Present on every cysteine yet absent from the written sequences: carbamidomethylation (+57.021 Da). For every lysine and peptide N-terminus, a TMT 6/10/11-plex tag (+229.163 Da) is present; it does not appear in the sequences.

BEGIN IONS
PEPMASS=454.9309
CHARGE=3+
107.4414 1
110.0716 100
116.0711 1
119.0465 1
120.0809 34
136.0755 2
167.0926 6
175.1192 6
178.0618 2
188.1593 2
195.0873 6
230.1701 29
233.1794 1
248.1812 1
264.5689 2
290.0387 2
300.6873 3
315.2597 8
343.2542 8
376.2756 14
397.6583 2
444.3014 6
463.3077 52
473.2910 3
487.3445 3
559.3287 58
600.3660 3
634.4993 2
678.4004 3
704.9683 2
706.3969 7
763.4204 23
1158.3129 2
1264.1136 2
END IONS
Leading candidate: ITDFGHSK
ID confidence: near certain
Formula: C56[13C]8H101N13[15N]2O17
Matched intensity: 91%
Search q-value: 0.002
Organism: Homo sapiens
Precursor neutral mass: 1361.771 Da
Assignments: imm. H at 110.0716, b3 at 559.3287, y2 at 463.3077, imm. F at 120.0809, tag ion at 230.1701, b5 at 763.4204, y1 at 376.2756, a1 at 315.2597, b1 at 343.2542, b4 at 706.3969, int GH at 195.0873, int GH-28 at 167.0926, b2 at 444.3014, y3(2+) at 300.6873, y3 at 600.3660, a4 at 678.4004

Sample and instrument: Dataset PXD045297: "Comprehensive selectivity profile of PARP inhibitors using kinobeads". The sample under study is from Homo sapiens. Lysate mix (HEK293, K-562, placenta, HepG2) incubated with kinobeads and inhibitor dose series (30 uM start, 5-fold dilution); TMT labelled, no offline fractionation, Orbitrap LC-MS/MS. Sample conditions: material: lysate mix of HEK293, K-562, HepG2 cells and placenta; method: kinobeads pull-down, TMT labelled. Proteins were digested with trypsin.